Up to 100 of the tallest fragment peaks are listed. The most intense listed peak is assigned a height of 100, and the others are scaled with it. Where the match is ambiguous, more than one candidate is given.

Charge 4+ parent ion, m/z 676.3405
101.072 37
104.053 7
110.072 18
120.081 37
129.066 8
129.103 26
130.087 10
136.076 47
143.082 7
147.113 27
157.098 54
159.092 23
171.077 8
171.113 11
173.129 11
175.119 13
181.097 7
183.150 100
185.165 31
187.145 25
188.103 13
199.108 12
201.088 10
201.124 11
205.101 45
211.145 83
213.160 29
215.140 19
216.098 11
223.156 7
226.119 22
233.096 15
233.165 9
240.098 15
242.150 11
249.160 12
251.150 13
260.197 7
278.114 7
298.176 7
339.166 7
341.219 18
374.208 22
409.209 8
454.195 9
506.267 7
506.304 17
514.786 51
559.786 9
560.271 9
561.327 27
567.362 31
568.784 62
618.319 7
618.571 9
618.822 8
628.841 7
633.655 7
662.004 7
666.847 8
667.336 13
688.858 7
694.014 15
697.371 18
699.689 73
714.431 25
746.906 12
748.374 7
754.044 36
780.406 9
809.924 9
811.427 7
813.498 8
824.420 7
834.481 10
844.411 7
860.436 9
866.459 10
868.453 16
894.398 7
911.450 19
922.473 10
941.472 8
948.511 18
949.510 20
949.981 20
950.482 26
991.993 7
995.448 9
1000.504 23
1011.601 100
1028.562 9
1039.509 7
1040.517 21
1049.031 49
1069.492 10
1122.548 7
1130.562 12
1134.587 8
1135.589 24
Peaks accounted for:
104.053	imm. M
110.072	imm. H
120.081	imm. F
136.076	imm. Y
205.101	a2
233.096	b2
374.208	internal-PIY
514.786	y8++
618.319	y20++++
618.571	y20++++ M+1
618.822	y20++++ M+2
628.841	y10++
633.655	y15+++
667.336	y16+++
688.858	y11-NH3++
697.371	y11++
699.689	y17+++
746.906	y12++
754.044	y18+++
811.427	y13++
868.453	y14++
941.472	y15-NH3++
949.981	y15++
950.482	y15++ M+1
991.993	y16-NH3++
1000.504	y16++
1028.562	y8
1040.517	y17-NH3++
1049.031	y17++
1130.562	y18++
Proposed peptide: TMPIYPTYNEVHLDERPFLRPN
Reliability: high
Next best: none
PTMs: none | Chemical formula: C123H184N32O35S | Monoisotopic mass: 2701.3323 Da | Explained intensity: 33% | Bond coverage: 11 of 21 | Protein: NFX1-type zinc finger-containing protein 1 (ZNFX1, Q9P2E3) | Residues: 335-356 | Protein's organism: Homo sapiens | Neutral mass: 2701.333 Da | Order not fixed by the main ion series: T1-M2, P3-I4, L13-D14, E15-N22

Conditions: Organism of origin: Homo sapiens. Experimental condition: material: kidney tissue; method: LC-MS/MS, Q Exactive HF. The fragments were produced by HCD.